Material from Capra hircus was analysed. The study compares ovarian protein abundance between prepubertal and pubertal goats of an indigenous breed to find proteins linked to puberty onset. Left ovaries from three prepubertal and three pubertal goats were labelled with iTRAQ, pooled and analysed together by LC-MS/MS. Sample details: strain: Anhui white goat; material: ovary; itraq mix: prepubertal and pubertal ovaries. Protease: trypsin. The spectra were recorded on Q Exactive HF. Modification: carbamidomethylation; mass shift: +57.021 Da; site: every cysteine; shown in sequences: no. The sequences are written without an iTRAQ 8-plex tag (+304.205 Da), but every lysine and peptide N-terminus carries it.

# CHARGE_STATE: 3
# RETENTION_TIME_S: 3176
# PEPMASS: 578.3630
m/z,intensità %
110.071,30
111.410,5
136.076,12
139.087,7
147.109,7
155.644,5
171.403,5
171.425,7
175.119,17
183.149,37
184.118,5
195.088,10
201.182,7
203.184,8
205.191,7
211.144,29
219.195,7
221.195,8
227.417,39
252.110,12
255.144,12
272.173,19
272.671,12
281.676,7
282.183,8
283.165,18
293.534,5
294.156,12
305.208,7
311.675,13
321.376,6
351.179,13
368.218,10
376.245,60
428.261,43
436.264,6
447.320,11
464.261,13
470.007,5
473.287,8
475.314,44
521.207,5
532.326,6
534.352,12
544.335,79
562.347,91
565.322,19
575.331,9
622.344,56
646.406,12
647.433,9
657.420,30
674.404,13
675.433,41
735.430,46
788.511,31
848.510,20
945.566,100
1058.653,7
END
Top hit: AVSILPLLGHGVPR
Est. probability: 0.99
PTMs: only the fixed ones; Share of listed intensity explained: 79%; Bonds covered: 12 of 13; Neutral mass: 1732.067 Da; Residues the ladder does not order: G11-V12
Marked peaks: y9 (945.566); b3 (562.347); b3-18 (544.335); b1 (376.245); y6 (622.344); y7 (735.430); b2 (475.314); y4 (428.261); b4 (675.433); internal LP-28 (183.149); b5 (788.511); b4-18 (657.420); imm(H) (110.071); internal LP (211.144); y8 (848.510); y2 (272.173); y5 (565.322); y5^2 (283.165); y1 (175.119); internal GHGV (351.179); y6^2 (311.675); internal HGV (294.156); internal GHG (252.110); a3 (534.352); y2-17 (255.144); a2 (447.320); y7^2 (368.218); internal GH (195.088); internal PLLGHG (575.331); y9^2 (473.287); y10 (1058.653)